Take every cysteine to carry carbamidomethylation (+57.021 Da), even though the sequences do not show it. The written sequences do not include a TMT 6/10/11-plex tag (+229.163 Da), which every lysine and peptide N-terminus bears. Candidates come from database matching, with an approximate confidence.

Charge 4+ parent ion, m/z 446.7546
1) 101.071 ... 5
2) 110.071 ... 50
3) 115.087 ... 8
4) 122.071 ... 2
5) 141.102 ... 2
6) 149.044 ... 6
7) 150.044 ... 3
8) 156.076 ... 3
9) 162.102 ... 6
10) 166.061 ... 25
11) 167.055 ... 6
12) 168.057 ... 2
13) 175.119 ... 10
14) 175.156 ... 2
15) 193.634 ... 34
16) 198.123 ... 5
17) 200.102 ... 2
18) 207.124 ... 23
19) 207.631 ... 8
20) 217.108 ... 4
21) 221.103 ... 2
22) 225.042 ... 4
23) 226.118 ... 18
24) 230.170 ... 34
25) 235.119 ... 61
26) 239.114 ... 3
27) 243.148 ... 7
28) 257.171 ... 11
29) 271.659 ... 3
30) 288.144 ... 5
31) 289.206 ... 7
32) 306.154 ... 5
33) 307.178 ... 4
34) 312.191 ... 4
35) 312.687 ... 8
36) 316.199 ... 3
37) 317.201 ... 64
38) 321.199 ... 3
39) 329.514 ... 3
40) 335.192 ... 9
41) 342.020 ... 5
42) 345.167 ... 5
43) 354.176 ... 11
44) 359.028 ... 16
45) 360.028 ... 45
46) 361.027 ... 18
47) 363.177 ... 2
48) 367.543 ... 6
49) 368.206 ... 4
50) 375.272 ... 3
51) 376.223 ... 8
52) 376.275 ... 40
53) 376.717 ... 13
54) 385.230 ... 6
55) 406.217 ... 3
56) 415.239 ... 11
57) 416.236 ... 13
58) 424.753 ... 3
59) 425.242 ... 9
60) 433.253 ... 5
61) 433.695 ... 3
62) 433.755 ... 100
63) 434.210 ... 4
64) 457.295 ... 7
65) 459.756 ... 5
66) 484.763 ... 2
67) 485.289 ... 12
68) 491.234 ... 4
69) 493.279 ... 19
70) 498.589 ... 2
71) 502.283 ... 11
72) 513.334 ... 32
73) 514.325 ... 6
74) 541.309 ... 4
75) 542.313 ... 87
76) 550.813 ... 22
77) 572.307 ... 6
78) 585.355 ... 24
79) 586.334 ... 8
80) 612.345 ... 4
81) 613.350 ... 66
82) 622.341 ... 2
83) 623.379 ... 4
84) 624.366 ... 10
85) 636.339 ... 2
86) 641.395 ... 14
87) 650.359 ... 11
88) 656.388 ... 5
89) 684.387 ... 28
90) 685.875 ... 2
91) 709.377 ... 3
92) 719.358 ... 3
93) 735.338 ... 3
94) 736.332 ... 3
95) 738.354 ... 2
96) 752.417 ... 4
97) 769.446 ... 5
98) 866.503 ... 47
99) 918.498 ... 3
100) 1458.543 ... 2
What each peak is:
m/z 376.275: y1
m/z 513.334: y2
m/z 257.171: y2^2+
m/z 641.395: y3
m/z 321.199: y3^2+
m/z 769.446: y4
m/z 385.230: y4^2+
m/z 866.503: y5
m/z 433.755: y5^2+
m/z 502.283: y6^2+
m/z 335.192: y6^3+
m/z 550.813: y7^2+
m/z 367.543: y7^3+
m/z 586.334: y8^2+
m/z 650.359: y10^2+
m/z 685.875: y11^2+
m/z 317.201: b1
m/z 485.289: b3
m/z 542.313: b4
m/z 613.350: b5
m/z 684.387: b6
m/z 918.498: b8
m/z 459.756: b8^2+
m/z 572.307: b10^2+
m/z 636.339: b11^2+
m/z 623.379: y3-18
m/z 624.366: y3-17
m/z 312.687: y3-17^2+
m/z 752.417: y4-17
m/z 376.717: y4-17^2+
m/z 425.242: y5-17^2+
m/z 289.206: a1
m/z 457.295: a3
m/z 585.355: a5
m/z 656.388: a6
m/z 198.123: internal-PQ-28
m/z 200.102: internal-AGA
m/z 207.124: internal-PH-28
m/z 226.118: internal-PQ
m/z 235.119: internal-PH
m/z 306.154: internal-APH
m/z 354.176: internal-PQQ
m/z 363.177: internal-HPQ
m/z 491.234: internal-HPQQ
m/z 101.071: immonium Q
m/z 110.071: immonium H
m/z 230.170: whole tag
Peptide matches:
1) SPAGAAPHPQQHK, probability 0.99
Modifications: only the fixed ones
Mass error: -0.1 ppm
Matched intensity: 72%
Bonds covered: 12 of 12
Protein match: M-phase specific PLK1 interacting protein (MPLKIP, A0A8V0YX85)
Observed mass: 1782.989 Da
Order taken from the database: none

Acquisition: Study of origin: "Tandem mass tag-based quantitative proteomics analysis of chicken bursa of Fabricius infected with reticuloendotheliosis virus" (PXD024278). Material from Gallus gallus was analysed. Sample conditions: strain: specific-pathogen-free chicken; material: bursa of Fabricius; fraction: 5. Digestion was done with trypsin. Recorded with HCD fragmentation (instrument: Q Exactive Plus).